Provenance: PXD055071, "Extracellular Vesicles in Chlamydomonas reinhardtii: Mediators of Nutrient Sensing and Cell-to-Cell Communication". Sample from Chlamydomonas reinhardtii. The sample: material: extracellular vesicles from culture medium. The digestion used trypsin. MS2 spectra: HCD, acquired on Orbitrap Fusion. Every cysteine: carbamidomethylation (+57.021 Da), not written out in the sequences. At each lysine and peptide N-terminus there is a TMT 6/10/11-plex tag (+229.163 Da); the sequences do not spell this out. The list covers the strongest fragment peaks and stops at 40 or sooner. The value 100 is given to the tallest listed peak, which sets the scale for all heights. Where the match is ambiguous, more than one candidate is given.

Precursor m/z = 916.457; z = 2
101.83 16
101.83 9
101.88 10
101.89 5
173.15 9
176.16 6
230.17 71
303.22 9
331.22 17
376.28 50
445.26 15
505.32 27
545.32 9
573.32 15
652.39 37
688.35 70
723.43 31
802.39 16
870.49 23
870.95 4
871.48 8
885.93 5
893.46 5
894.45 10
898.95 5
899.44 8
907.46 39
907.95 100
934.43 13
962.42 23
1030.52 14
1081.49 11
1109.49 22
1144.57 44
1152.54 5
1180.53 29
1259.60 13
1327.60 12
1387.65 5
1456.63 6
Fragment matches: {"376.28": "y1", "505.32": "y2", "652.39": "y3", "723.43": "y4", "870.49": "y5", "1030.52": "y6", "1144.57": "y7", "1259.60": "y8", "1387.65": "y9", "331.22": "b1", "445.26": "b2", "573.32": "b3", "688.35": "b4", "802.39": "b5", "962.42": "b6", "1109.49": "b7", "1180.53": "b8", "1327.60": "b9", "1456.63": "b10", "303.22": "a1", "545.32": "a3", "934.43": "a6", "1081.49": "a7", "1152.54": "a8", "907.46": "p-H2O(2+)", "907.95": "p-NH3(2+)", "230.17": "intact tag"}
Interpretation: TNQDNCFAFEK
Confidence in the match: 0.99
Not ruled out: n/a
Modified residues: only the fixed ones
Explained intensity: 88%
From protein: PPM-type phosphatase domain-containing protein (CHLRE_01g030200v5, A8HQG8)
Residues: 162-172
Taxon: Chlamydomonas reinhardtii
Neutral mass: 1830.899 Da
Residues the ladder does not order: none